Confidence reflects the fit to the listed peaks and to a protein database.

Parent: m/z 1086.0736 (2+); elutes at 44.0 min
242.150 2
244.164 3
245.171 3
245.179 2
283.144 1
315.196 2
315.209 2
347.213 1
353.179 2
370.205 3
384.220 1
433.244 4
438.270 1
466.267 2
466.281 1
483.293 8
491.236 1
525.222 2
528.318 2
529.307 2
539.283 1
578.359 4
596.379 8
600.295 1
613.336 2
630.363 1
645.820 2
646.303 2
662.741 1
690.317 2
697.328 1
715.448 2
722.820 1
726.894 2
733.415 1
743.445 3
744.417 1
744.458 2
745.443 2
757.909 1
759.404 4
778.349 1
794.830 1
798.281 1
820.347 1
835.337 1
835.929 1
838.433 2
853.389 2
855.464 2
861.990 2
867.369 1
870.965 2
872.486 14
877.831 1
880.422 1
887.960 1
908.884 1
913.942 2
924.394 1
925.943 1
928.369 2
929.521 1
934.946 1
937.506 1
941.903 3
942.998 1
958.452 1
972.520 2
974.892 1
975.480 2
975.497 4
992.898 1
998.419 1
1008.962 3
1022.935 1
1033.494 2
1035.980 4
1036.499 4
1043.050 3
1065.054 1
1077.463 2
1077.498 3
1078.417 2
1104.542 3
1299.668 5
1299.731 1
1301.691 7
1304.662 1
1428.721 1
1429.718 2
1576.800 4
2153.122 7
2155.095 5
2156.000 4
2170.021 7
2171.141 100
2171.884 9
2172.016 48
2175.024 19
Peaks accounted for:
244.16 y2
315.21 y3
528.32 y5
975.50 y10
1299.67 y13
1428.72 y14
972.52 y19++
370.21 b4
483.29 b5
596.38 b6
743.45 b7
872.49 b8
958.45 y10-NH3
835.93 y16-H2O++
353.18 b4-NH3
466.27 b5-NH3
578.36 b6-H2O
855.46 b8-NH3
715.45 a7
Proposed sequence: QVAAIIFEPVQGEGGFNVAPK (secure)
PTMs: none
Precursor mass error: -4.4 ppm
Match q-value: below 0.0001
From protein: 4-aminobutyrate aminotransferase PuuE (puuE, P50457)
Order taken from the database: Q1-V2, P9-Q11, G12-F16, N17-V18, P20-K21

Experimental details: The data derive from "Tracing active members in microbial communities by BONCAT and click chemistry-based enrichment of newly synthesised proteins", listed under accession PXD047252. Species listed for the study: Saccharomyces cerevisiae and Escherichia coli str. K-12 substr. W3110. Sample details: extract: newly synthesised protein eluate (amino acid-blocked streptavidin beads). The digesting enzyme was trypsin. For these measurements the instrument was Bruker Daltonics timsTOF series.